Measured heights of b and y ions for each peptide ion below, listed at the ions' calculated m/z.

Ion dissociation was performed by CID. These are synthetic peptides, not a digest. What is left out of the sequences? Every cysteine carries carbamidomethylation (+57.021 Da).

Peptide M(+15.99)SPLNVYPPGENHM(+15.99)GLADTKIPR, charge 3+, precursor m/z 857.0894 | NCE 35
(272.172, 11) [y2]
(307.703, 2) [y5^2]
(332.127, 6) [b3]
(365.216, 2) [y6^2]
(385.256, 13) [y3]
(445.212, 16) [b4]
(457.277, 6) [y8^2]
(513.351, 10) [y4]
(559.254, 41) [b5]
(559.305, 41) [y10^2]
(614.398, 102) [y5]
(627.835, 8) [y11^2]
(658.323, 176) [b6]
(684.856, 31) [y12^2]
(729.425, 24) [y6]
(777.888, 17) [y14^2]
(800.350, 25) [b14^2]
(800.462, 25) [y7]
(821.386, 224) [b7]
(826.415, 91) [y15^2]
(828.861, 39) [b15^2]
(874.941, 999) [y16^2]
(885.403, 1) [b16^2]
(920.921, 8) [b17^2]
(956.473, 946) [y17^2]
(970.568, 18) [y9]
(978.435, 44) [b18^2]
(1006.007, 183) [y18^2]
(1015.492, 3) [b9]
(1063.028, 202) [y19^2]
(1093.006, 21) [b20^2]
(1117.603, 12) [y10]
(1119.570, 32) [y20^2]
(1149.548, 15) [b21^2]
(1168.097, 198) [y21^2]
(1201.556, 7) [b11]
(1254.662, 2) [y11]
(1315.599, 2) [b12]
(1368.705, 4) [y12]
(1599.693, 1) [b14]
(1651.822, 2) [y15]
(1748.875, 1) [y16]

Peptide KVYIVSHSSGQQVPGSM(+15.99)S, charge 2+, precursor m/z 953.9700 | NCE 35
(340.117, 6) [y3]
(391.234, 14) [b3]
(397.139, 10) [y4]
(494.192, 561) [y5]
(501.274, 2) [b9^2]
(504.318, 9) [b4]
(593.260, 53) [y6]
(603.386, 22) [b5]
(609.264, 1) [y12^2]
(690.419, 21) [b6]
(702.315, 4) [y14^2]
(707.378, 34) [b13^2]
(721.319, 16) [y7]
(755.904, 16) [b14^2]
(784.415, 36) [b15^2]
(827.477, 62) [b7]
(827.931, 62) [b16^2]
(840.388, 30) [y16^2]
(849.377, 25) [y8]
(889.923, 32) [y17^2]
(901.449, 290) [b17^2]
(906.399, 18) [y9]
(914.509, 35) [b8]
(993.431, 7) [y10]
(1001.541, 20) [b9]
(1058.563, 19) [b10]
(1080.463, 15) [y11]
(1186.621, 64) [b11]
(1217.521, 20) [y12]
(1304.554, 39) [y13]
(1314.680, 83) [b12]
(1403.622, 26) [y14]
(1413.749, 999) [b13]
(1510.801, 2) [b14]
(1516.706, 18) [y15]
(1567.823, 8) [b15]
(1654.855, 7) [b16]
(1679.769, 5) [y16]
(1778.838, 1) [y17]

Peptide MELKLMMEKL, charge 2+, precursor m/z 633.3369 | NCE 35
(260.197, 197) [y2]
(261.090, 439) [b2]
(308.180, 5) [b5^2]
(326.164, 16) [y5^2]
(374.174, 214) [b3]
(389.239, 220) [y3]
(439.221, 7) [b7^2]
(446.753, 118) [y7^2]
(502.269, 502) [b4]
(503.295, 658) [y8^2]
(503.742, 235) [b8^2]
(520.280, 355) [y4]
(567.790, 689) [b9^2]
(567.817, 689) [y9^2]
(615.353, 999) [b5]
(651.320, 277) [y5]
(746.394, 433) [b6]
(764.404, 518) [y6]
(877.434, 252) [b7]
(892.499, 358) [y7]
(1005.583, 435) [y8]
(1006.477, 859) [b8]
(1134.572, 117) [b9]
(1134.626, 117) [y9]

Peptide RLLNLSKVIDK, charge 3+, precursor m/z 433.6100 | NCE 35
(135.600, 1) [b2^2]
(147.113, 140) [y1]
(188.116, 1) [y3^2]
(192.142, 4) [b3^2]
(237.650, 7) [y4^2]
(249.163, 17) [b4^2]
(262.140, 102) [y2]
(270.192, 39) [b2]
(301.697, 39) [y5^2]
(305.705, 13) [b5^2]
(345.213, 87) [y6^2]
(349.221, 34) [b6^2]
(375.224, 135) [y3]
(383.277, 102) [b3]
(401.755, 63) [y7^2]
(413.269, 18) [b7^2]
(458.777, 10) [y8^2]
(462.803, 206) [b8^2]
(474.292, 360) [y4]
(497.319, 464) [b4]
(515.319, 14) [y9^2]
(519.345, 103) [b9^2]
(571.861, 28) [y10^2]
(576.859, 999) [b10^2]
(602.387, 166) [y5]
(610.404, 301) [b5]
(689.419, 168) [y6]
(697.436, 242) [b6]
(802.503, 13) [y7]
(825.531, 57) [b7]
(916.546, 4) [y8]
(924.599, 12) [b8]
(1029.630, 2) [y9]
(1037.683, 1) [b9]
(1142.714, 1) [y10]